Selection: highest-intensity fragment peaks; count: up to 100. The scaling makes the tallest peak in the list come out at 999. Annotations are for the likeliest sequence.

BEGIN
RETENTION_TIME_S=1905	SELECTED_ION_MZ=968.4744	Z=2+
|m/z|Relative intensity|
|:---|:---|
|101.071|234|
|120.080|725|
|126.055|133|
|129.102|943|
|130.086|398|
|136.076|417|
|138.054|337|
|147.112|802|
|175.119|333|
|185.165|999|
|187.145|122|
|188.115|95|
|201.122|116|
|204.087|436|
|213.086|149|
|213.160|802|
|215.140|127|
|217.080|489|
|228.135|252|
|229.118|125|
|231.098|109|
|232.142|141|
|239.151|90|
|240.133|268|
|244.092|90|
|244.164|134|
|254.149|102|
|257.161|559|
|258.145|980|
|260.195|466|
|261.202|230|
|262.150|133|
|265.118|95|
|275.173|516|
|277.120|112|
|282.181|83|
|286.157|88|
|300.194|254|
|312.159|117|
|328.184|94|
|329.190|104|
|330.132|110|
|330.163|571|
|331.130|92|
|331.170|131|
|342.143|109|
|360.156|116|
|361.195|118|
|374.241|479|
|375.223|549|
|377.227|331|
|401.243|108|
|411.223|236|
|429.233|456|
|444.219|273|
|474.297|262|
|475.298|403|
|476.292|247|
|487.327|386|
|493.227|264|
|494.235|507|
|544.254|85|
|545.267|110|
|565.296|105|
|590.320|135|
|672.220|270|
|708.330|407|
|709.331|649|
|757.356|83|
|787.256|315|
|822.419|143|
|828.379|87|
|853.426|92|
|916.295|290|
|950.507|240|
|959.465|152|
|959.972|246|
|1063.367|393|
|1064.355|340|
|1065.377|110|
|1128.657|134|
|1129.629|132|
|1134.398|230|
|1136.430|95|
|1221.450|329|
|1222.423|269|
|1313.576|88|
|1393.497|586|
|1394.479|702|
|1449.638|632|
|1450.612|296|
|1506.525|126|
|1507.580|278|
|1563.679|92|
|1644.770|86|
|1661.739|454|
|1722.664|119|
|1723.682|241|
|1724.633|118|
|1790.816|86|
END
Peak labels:
m/z 258.145: y2-NH3
m/z 129.102: y1-H2O
m/z 147.112: y1
m/z 120.080: immonium F
m/z 257.161: y2-H2O
m/z 275.173: y2
m/z 374.241: y3
m/z 130.086: y1-NH3
m/z 487.327: y4
m/z 959.972: p-H2O 2+ iso1
m/z 101.071: immonium Q
m/z 959.465: p-H2O 2+
m/z 213.086: b2-H2O
m/z 360.156: b3-H2O
m/z 231.098: b2
m/z 853.426: y15 2+
m/z 244.092: internal GAD
Proposed peptide: ETFEDADERLGADIVQK
Probability: 90%
PTMs: none
Chemical formula: C82H130N22O32
Share of listed intensity explained: 25%
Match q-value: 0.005
Stretches of unproven order: E1-T2, F3-D13

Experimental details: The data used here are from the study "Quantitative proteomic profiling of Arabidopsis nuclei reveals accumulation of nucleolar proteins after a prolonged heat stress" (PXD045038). The sample originates from Arabidopsis thaliana. Experimental condition: strain: Col-0; material: seedling nuclei; time: 15-day-old seedlings; medium: MS medium with 1% sucrose; extract: nuclear protein extract. The proteins were cleaved with trypsin. Instrument: Q Exactive Plus.